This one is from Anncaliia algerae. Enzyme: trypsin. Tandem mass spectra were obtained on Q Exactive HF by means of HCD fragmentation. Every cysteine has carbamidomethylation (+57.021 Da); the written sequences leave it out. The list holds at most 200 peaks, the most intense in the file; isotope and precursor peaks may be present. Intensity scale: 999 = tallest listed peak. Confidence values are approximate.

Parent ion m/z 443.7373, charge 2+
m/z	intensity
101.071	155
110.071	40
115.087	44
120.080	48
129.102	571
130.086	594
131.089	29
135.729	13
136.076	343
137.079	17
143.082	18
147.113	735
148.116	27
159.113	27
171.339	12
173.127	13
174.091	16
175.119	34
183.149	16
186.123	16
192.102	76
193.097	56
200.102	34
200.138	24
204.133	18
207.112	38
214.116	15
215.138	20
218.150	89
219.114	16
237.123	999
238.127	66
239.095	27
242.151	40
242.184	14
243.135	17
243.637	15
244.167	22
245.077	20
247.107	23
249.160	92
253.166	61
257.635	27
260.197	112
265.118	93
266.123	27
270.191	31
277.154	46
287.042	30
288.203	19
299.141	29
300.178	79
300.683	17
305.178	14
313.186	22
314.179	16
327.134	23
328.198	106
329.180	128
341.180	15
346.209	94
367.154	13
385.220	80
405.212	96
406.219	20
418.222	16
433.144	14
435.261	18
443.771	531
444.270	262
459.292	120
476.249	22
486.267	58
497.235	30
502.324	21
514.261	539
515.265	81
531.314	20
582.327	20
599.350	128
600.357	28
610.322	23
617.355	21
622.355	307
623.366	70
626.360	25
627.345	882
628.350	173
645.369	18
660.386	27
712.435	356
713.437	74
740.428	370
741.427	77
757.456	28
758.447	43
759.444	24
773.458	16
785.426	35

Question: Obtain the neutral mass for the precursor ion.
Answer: In daltons, 885.460, from (m/z − 1.00728) × 2.

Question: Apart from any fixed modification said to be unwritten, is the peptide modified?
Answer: No.

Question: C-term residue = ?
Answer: It is lysine (K).

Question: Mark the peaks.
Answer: 237.123 a2, 147.113 y1, 130.086 y1-NH3, 129.102 y1-H2O, 136.076 immonium Y, 622.355 y5, 101.071 immonium Q, 329.180 y3-NH3, 459.292 y4, 328.198 y3-H2O, 405.212 internal-YLQ, 346.209 y3, 265.118 b2, 249.160 internal-YL-CO, 218.150 y2, 238.127 a2 isotope, 277.154 internal-YL, 242.151 internal-LQ, 785.426 y6, 200.102 internal-QA, 299.141 internal-YY-CO, 131.089 y1-NH3 isotope, 148.116 y1 isotope, 266.123 b2 isotope, 200.138 y2-H2O, 327.134 internal-YY, 247.107 b2-H2O, 313.186 internal-LQA, 476.249 internal-YLQA, 406.219 internal-YLQ isotope, 137.079 immonium Y isotope

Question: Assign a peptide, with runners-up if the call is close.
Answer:
1. TYYLQAK: 0.99

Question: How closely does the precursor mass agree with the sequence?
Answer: Expected m/z 443.7371; deviation +0.5 ppm.

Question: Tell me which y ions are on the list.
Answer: y1, y2, y3, y4, y5 and y6.

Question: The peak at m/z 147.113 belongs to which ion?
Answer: m/z 147.113, ion y1, the last residue (K), charge 1+.